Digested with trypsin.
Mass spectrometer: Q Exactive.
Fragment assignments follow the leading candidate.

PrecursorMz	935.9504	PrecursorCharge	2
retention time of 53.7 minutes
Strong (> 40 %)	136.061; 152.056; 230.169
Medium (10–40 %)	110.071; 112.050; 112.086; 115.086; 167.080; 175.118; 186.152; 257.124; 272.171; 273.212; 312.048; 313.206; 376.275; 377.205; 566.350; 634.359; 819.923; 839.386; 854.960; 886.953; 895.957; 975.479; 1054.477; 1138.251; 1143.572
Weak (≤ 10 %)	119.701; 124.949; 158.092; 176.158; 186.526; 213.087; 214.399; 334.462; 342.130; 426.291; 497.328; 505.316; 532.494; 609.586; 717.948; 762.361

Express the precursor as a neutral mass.
1869.886 Da = 2 × (m/z − 1.00728).

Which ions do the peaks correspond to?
[(376.275, "y1"), (505.316, "y2"), (634.359, "y3"), (975.479, "y6"), (1143.572, "y8"), (377.205, "b1"), (426.291, "b2-64"), (497.328, "b3-64"), (886.953, "p-98^2"), (230.169, "tag ion")]

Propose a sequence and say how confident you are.
(+229.16)-M(+15.99)LAS(+79.97)PAPEDEEK(+229.16) (0.99)